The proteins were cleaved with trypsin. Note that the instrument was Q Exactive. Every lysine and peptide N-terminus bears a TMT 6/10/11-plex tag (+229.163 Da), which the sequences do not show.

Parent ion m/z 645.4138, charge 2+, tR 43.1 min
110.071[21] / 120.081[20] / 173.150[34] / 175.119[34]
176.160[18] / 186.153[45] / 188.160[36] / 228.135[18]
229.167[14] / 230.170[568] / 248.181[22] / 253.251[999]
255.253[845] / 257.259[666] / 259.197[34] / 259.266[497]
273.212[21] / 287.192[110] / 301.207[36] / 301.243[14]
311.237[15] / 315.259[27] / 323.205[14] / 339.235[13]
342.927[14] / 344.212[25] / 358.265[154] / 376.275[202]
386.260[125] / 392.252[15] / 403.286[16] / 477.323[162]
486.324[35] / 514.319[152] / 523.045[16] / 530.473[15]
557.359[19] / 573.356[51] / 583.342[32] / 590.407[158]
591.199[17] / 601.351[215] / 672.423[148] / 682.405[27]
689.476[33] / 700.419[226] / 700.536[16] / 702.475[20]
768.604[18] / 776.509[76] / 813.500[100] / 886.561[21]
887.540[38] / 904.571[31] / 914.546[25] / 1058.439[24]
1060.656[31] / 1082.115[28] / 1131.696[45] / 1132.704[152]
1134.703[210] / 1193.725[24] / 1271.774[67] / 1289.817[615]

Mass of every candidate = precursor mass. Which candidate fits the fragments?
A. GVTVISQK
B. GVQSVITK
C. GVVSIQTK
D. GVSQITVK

B. Count the b and y ions that match: 5 for A, 13 for B, 7 for C and 7 for D.

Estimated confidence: 99%
Fragment matches: 1289.817 precursor, 230.170 tag ion, 700.419 b5, 601.351 b4, 376.275 y1, 477.323 y2, 590.407 y3, 358.265 a2, 514.319 b3, 672.423 a5, 386.260 b2, 287.192 b1, 813.500 b6, 776.509 y5, 573.356 a4, 887.540 y6-NH3, 486.324 a3, 259.197 a1, 689.476 y4, 583.342 b4-H2O, 904.571 y6, 682.405 b5-H2O, 914.546 b7, 886.561 y6-H2O